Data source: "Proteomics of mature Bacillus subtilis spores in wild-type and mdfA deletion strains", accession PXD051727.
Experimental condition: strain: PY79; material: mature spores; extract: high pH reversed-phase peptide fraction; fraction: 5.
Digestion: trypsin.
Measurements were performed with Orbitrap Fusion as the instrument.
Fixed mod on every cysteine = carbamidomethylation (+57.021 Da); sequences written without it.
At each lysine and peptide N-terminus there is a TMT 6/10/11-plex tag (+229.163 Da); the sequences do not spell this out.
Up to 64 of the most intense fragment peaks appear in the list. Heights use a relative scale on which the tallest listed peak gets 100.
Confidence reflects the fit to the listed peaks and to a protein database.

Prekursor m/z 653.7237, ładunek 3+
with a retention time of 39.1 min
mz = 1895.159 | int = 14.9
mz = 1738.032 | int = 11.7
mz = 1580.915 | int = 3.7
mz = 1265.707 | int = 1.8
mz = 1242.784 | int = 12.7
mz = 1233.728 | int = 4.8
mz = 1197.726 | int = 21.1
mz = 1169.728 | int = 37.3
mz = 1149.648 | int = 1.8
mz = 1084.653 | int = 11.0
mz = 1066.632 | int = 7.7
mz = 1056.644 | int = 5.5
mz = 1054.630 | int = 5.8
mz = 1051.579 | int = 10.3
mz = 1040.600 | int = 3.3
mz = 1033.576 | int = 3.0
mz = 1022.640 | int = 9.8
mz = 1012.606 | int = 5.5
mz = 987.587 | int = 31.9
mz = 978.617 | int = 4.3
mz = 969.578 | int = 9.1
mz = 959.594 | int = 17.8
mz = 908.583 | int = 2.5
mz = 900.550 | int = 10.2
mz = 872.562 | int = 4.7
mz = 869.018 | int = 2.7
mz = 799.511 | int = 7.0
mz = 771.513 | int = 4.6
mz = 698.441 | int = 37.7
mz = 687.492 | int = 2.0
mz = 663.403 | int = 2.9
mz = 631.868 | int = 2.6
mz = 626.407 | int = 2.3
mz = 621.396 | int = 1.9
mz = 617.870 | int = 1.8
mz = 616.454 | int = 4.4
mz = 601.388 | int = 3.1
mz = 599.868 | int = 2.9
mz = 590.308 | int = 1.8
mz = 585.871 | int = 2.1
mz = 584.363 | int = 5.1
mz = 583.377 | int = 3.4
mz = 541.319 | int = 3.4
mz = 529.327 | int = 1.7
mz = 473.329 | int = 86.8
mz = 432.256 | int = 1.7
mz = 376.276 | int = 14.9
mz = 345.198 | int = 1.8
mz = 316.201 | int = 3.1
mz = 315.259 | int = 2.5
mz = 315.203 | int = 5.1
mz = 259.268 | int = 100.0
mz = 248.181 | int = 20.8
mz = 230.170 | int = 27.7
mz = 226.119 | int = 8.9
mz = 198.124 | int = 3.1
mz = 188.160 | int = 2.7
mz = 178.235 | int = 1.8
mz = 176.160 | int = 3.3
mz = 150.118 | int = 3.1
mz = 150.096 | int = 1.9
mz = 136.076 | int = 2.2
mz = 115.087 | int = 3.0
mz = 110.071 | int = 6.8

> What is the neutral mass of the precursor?
Multiplying (m/z − 1.00728) by 3 gives a neutral mass of 1958.149 Da.

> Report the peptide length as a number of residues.
11 amino acid residues.

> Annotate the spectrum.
[(376.276, "y1 +K"), (473.329, "y2 +P"), (601.388, "y3 +Q"), (698.441, "y4 +P"), (908.583, "y6 +PI"), (432.256, "b3++ +M[+15.9949]KE"), (1051.579, "b5 +TS"), (583.377, "y3-H2O"), (584.363, "y3-NH3"), (799.511, "b3-CH4SO"), (987.587, "b5-CH4SO"), (1033.576, "b5-H2O"), (1197.726, "b7-CH4SO"), (230.170, "cleaved tag")]

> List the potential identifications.
M[+15.9949]KETSPIPQPK (secure, 99%)

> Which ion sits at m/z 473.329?
The annotation at m/z 473.329 is y2, which stands for the last 2 residues (PK), charge 1+.

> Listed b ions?
b3 and b5.

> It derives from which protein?
Bifunctional cytochrome P450/NADPH--P450 reductase 1 (cypD, O08394), residues 1 to 11.

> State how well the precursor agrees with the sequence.
Theoretical m/z = 653.7232, thus error = +0.7 ppm.